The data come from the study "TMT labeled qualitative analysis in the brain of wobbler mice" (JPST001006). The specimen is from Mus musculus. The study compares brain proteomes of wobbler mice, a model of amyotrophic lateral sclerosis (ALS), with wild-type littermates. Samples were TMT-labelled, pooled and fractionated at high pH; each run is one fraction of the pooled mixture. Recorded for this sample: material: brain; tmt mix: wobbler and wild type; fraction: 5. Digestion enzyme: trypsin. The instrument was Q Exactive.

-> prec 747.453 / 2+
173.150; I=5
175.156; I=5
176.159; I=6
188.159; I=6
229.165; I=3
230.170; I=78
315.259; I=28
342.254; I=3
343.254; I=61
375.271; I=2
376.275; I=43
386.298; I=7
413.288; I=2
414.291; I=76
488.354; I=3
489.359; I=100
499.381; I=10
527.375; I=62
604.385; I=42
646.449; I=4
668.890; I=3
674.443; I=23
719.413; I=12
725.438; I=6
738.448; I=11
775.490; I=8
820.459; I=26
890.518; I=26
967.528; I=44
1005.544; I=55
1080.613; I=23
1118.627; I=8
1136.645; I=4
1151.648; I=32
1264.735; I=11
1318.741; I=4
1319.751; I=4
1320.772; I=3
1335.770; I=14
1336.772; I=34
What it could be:
  (+229.16)-LAIFTDDIK(+229.16) (confidence 0.99)
Modifications: a TMT 6/10/11-plex tag on the N-terminus and a TMT 6/10/11-plex tag on K9
Calculated monoisotopic mass: 1492.8907 Da
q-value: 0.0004
Protein: Syntaxin-1B (Stx1b, P61264)
Species: Mus musculus
Measured neutral mass: 1492.891 Da
Residues the ladder does not order: none
Identified fragments: 489.359 is y2+, 230.170 is whole tag, 414.291 is b2+, 527.375 is b3+, 343.254 is b1+, 1005.544 is b7+, 967.528 is y6+, 376.275 is y1+, 604.385 is y3+, 1151.648 is y8+, 315.259 is a1+, 890.518 is b6+, 820.459 is y5+, 1080.613 is y7+, 674.443 is b4+, 719.413 is y4+, 738.448 is parent-H2O++, 499.381 is a3+, 775.490 is b5+, 1118.627 is b8+, 386.298 is a2+, 646.449 is a4+